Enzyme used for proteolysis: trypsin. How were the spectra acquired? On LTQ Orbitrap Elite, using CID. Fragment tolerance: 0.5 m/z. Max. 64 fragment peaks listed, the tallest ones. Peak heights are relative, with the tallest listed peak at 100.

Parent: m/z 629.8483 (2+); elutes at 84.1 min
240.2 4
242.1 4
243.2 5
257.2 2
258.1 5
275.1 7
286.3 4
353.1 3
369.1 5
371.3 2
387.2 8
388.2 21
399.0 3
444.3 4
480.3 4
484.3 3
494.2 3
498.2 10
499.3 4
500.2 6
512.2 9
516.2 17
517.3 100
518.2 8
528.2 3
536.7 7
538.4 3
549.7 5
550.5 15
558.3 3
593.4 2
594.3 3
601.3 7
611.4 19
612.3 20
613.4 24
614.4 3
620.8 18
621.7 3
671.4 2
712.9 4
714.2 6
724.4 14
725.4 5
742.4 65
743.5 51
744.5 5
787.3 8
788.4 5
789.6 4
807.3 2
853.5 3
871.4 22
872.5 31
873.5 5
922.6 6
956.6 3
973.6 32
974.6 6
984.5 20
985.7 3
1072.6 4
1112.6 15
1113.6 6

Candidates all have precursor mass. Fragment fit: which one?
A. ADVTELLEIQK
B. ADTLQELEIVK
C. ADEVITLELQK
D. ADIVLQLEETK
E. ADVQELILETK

ADVTELLEIQK (A).

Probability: 0.99
What each peak is: y2-H2O 257.2; y2 275.1; b3 286.3; b4-H2O 369.1; y3-NH3 371.3; b4 387.2; y3 388.2; b5-H2O 498.2; y4-NH3 500.2; b5 516.2; y4 517.3; y4 isotope 518.2; y10++ 594.3; a6 601.3; b6-H2O 611.4; y5-H2O 612.3; y5-NH3 613.4; y5-NH3 isotope 614.4; parent-H2O++ 620.8; b7-H2O 724.4; b7 742.4; y6 743.5; y6 isotope 744.5; b8-H2O 853.5; b8 871.4; y7 872.5; y7 isotope 873.5; y8 973.6; y8 isotope 974.6; b9 984.5; y9 1072.6; b10 1112.6; b10 isotope 1113.6